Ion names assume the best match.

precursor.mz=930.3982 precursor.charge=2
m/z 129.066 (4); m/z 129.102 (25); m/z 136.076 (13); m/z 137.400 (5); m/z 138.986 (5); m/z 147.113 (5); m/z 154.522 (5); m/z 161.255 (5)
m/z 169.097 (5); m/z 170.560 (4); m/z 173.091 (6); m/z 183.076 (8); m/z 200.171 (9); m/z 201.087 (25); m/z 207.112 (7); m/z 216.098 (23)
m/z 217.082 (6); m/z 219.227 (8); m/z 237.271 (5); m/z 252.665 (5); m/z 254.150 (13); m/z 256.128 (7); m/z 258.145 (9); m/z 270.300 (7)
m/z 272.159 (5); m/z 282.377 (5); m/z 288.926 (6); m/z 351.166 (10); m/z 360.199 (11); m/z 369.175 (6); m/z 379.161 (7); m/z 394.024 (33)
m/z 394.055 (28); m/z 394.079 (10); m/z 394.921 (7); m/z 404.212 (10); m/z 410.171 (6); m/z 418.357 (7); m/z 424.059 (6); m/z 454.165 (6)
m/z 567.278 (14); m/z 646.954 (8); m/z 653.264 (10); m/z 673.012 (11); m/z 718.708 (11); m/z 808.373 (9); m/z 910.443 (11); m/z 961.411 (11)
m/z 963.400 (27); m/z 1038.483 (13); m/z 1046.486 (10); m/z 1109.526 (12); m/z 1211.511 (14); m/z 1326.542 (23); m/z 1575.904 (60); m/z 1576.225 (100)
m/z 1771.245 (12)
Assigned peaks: 147.113 -> y1 +K | 963.400 -> y9 | 1211.511 -> y11 +TF | 1326.542 -> y12 +D | 201.087 -> b2 +EA | 129.102 -> y1-H2O | 258.145 -> y2-H2O | 183.076 -> b2-H2O | 369.175 -> b4-H2O | 173.091 -> a2 | 272.159 -> a3
Top candidate: EAVSFDTFSENNGGEEK
Reliability: 90%
Mods: none; Chemical formula: C78H114N20O33; Precursor error: -2.1 ppm; Share of listed intensity explained: 21%; Bond coverage: 5 of 16; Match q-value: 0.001; Source protein: Putative tetratricopeptide protein (G4VA50); Location: 28-44; Residues the ladder does not order: E1-A2, V3-F5, T7-F8, S9-E16

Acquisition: The biological material was derived from Schistosoma mansoni. Recorded for this sample: material: esophageal fragment of adult worm; time: adult, 45 days after mouse infection. Proteins were digested with trypsin. Instrument used: Q Exactive HF.